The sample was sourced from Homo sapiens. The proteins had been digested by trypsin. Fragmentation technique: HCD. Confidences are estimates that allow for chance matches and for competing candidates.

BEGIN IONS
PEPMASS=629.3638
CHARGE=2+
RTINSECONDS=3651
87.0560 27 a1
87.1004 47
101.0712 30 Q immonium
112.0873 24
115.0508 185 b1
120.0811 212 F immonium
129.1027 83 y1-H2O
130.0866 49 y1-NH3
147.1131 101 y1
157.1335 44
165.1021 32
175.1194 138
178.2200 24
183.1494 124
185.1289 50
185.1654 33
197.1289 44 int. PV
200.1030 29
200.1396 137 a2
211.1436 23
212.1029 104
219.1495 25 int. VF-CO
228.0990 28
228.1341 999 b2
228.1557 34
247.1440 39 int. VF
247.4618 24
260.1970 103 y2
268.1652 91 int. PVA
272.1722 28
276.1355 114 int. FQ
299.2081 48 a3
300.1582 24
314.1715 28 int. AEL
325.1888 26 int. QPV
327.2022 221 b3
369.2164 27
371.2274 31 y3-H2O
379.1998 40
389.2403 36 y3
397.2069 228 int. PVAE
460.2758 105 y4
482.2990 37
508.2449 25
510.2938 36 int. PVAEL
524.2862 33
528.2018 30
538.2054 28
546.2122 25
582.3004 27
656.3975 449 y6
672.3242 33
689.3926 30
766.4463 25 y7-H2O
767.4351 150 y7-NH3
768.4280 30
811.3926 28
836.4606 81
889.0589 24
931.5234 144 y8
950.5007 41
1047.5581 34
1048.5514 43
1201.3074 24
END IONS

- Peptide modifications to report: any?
  Yes, record carbamylation on the N-terminus.

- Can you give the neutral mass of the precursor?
  1256.713 Da [(m/z − 1.00728) × 2].

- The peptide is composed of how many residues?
  Residue count: 11.

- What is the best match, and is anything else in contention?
  (carb)-ALVFQPVAELK
Chance of being right: 99%

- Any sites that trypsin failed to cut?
  No.

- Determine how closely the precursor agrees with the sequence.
  Calculation gives m/z 629.3637, hence an error of +0.1 ppm.

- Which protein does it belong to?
  ATP-dependent 6-phosphofructokinase, muscle type (PFKM, P08237), residues 717 to 727.